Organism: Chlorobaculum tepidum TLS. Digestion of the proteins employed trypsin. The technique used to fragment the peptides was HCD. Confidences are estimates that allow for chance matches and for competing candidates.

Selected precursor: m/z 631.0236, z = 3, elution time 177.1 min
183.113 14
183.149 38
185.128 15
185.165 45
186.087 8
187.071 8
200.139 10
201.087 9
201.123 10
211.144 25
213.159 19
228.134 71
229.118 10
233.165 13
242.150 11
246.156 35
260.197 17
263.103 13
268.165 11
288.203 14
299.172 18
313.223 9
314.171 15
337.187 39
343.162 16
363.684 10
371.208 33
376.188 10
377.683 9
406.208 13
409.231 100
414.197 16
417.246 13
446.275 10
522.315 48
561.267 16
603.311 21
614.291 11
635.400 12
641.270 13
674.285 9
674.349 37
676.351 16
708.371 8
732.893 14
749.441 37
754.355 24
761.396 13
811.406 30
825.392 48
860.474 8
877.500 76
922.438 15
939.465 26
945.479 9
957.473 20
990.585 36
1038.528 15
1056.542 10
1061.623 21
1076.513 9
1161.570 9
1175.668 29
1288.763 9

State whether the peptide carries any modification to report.
The answer is no.

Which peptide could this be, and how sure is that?
AGVIFDINAIQNILPHR
Chance of being right: 99%

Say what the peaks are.
y(3) 409.231 | y(4) 522.315 | y(5) 635.400 | y(6) 749.441 | y(7) 877.500 | y(8) 990.585 | y(9) 1061.623 | y(10) 1175.668 | b(3) 228.134 | b(6) 603.311 | y(7)-17 860.474 | a(3) 200.139 | int. INA 299.172 | int. DIN 343.162 | int. IFD 376.188 | int. DINA 414.197